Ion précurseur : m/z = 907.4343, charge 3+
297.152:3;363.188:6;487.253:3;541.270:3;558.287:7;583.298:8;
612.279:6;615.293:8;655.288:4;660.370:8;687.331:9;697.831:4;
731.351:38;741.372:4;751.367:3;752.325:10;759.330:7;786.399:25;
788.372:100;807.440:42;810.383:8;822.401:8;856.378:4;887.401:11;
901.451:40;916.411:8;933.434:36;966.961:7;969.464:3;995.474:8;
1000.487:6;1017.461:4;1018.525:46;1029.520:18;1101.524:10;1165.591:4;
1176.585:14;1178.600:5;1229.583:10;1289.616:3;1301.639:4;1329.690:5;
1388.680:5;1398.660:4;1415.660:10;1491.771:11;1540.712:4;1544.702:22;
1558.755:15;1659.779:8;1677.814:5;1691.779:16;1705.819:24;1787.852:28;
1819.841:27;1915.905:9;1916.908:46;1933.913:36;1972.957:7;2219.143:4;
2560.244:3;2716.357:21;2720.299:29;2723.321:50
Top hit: ITGTNAEVM(+15.99)PAQWEFQIGPC(+57.02)EGIR
Estimated confidence: 0.99
Mods: oxidation on M9 and carbamidomethylation on C20
Chemical formula: C118H182N32O38S2
Precursor mass error: +2.8 ppm
Backbone bonds with an ion: 13 of 23
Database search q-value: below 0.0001
Source protein: Glutamine synthetase (Glul, P15105)
Location: 190-213
Taxon: Mus musculus
Stretches of unproven order: I1-N5, P10-A11, P19-R24
Peak assignments:
  487.253 b5
  558.287 b6
  612.279 PAQWE internal
  687.331 b7
  731.351 y6
  786.399 b8
  788.372 y7
  810.383 y13 2+
  901.451 y8
  916.411 b9-NH3
  933.434 b9
  1029.520 y9
  1101.524 b11
  1165.591 b12-CH4SO
  1176.585 y10
  1229.583 b12
  1415.660 b13
  1544.702 b14
  1691.779 b15
  1787.852 y15
  1819.841 b16
  1915.905 b17-NH3

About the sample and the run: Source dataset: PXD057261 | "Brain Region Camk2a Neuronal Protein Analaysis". Sampled organism(s): Mus musculus. Sample details: extract: BONCAT-labelled protein enrichment (DBCO beads). The enzyme used for digestion was trypsin. The instrument in this experiment was timsTOF Pro.